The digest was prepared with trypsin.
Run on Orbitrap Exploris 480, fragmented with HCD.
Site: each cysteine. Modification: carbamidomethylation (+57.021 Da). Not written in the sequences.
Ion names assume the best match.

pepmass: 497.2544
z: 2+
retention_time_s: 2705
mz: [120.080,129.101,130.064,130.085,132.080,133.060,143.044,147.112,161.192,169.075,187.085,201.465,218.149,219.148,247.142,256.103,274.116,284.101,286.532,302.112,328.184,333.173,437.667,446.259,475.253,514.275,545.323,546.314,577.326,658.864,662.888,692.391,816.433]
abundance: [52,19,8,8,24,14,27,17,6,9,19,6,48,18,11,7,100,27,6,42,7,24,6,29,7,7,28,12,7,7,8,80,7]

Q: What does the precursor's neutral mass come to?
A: Mass (neutral) 992.494 Da, computed as (m/z − 1.00728) × 2.

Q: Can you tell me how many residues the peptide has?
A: The peptide has 8 residues.

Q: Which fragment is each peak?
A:
147.112,y1 +K
218.149,y2 +A
333.173,y3 +D
446.259,y4 +I
545.323,y5 +V
692.391,y6 +F
302.112,b2 +DW
129.101,y1-H2O
130.085,y1-NH3
284.101,b2-H2O
274.116,a2
219.148,int(FV-CO)
247.142,int(FV)
328.184,int(VID)
475.253,int(FVID)
120.080,Imm-F

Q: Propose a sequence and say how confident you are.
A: DWFVIDAK
Certainty: very high, 99%

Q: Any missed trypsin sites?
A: None present.

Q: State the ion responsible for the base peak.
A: The signal at m/z 274.116 corresponds to a2, namely the first 2 residues (DW), charge 1+, minus CO.